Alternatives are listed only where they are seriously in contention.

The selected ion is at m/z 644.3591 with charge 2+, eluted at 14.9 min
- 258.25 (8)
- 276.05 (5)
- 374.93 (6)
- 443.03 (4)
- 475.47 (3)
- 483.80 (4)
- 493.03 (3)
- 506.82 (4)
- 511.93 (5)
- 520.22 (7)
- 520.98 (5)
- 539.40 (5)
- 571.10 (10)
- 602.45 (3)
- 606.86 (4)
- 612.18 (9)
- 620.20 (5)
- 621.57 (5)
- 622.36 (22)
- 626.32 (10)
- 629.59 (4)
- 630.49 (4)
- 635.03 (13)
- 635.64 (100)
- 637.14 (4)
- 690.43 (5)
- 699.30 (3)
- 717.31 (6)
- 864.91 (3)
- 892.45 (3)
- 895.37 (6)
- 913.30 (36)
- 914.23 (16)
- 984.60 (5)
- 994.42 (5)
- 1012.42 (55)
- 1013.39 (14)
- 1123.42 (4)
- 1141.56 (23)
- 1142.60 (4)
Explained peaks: 276.05: y2 +EK | 374.93: y3 +V | 571.10: y5 +PV | 520.22: y10(2+) | 717.31: b7 | 913.30: b9 +PV | 1012.42: b10 +V | 1141.56: b11 +E | 612.18: b6-H2O | 699.30: b7-H2O | 895.37: b9-H2O | 994.42: b10-H2O | 635.64: precursor-H2O(2+) | 914.23: b9+i | 1013.39: b10+i | 1142.60: b11+i
Proposed peptide: FTPRGASPVVEK, very strong
PTMs: none
Elemental formula: C58H94N16O17
Theoretical neutral mass: 1286.6983 Da
Precursor error: +4.2 ppm
Species: Trichococcus patagoniensis
Measured neutral mass: 1286.704 Da
Order not fixed by the main ion series: F1-T2, P3-S7, P8-V9

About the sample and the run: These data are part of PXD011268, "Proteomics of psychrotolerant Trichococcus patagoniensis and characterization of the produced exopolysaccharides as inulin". Species: Trichococcus patagoniensis. Conditions of this sample: strain: DSM 18806T; material: cells; treatment: growth at 30 °C; extract: French press lysate, in-gel tryptic digest; fraction: gel slice d. Digestion enzyme: trypsin. Which instrument and fragmentation? LTQ Orbitrap and CID. Fragments were measured at unit resolution, so match them within 0.5 m/z.